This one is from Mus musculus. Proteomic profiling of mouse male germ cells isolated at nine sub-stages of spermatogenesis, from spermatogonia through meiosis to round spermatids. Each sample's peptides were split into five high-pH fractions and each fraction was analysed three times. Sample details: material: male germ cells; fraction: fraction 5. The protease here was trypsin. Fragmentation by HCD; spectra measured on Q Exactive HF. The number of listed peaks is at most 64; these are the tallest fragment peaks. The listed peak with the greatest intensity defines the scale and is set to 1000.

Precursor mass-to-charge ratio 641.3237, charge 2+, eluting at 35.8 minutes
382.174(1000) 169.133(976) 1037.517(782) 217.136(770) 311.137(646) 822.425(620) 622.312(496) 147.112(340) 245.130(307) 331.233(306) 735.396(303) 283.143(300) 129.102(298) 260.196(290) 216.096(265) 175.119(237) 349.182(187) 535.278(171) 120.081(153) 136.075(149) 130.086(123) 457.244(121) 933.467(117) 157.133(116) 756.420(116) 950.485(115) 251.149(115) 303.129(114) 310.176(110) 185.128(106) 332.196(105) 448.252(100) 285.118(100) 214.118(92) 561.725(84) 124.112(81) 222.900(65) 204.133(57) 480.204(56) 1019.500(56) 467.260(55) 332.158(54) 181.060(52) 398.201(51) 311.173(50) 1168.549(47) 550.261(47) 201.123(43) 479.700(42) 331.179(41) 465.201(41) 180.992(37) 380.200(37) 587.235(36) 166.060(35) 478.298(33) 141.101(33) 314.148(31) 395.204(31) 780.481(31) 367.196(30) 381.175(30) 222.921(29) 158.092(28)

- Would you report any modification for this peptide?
  Nope.

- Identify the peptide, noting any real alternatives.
  LMSQSLSSVSSR
Certainty: 99%
Alternatives: nothing close

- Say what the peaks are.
    175.12 y1 +R
  349.18 y3 +SS
  448.25 y4 +V
  535.28 y5 +S
  622.31 y6 +S
  735.40 y7 +L
  822.43 y8 +S
  950.49 y9 +Q
  1037.52 y10 +S
  1168.55 y11 +M
  245.13 b2 +LM
  332.16 b3 +S
  933.47 b9
  158.09 y1-NH3
  1019.50 y10-H2O
  314.15 b3-H2O
  217.14 a2
  285.12 SQS-H2O internal
  303.13 SQS internal